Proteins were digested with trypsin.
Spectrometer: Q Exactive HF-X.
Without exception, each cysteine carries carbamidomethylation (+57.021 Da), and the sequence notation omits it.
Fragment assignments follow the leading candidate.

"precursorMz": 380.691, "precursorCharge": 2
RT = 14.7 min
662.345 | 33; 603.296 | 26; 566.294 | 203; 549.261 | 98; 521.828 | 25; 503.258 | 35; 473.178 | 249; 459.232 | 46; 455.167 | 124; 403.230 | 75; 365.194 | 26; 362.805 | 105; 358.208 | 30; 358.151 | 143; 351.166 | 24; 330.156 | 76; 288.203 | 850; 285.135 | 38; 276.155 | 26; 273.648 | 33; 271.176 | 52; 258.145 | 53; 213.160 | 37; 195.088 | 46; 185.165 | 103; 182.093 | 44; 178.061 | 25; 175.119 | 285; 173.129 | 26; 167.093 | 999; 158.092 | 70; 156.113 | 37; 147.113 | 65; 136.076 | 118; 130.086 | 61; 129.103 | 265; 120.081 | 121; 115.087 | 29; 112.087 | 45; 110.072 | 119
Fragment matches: y1 at 175.119, y2 at 288.203, y3 at 403.230, b4 at 358.151, b5 at 473.178, y1-NH3 at 158.092, y2-NH3 at 271.176, b5-H2O at 455.167, a4 at 330.156, immonium R-NH3 at 112.087
Leading candidate: GGWGDIR
Confidence: leaning, 80%
Neutral mass: 759.367 Da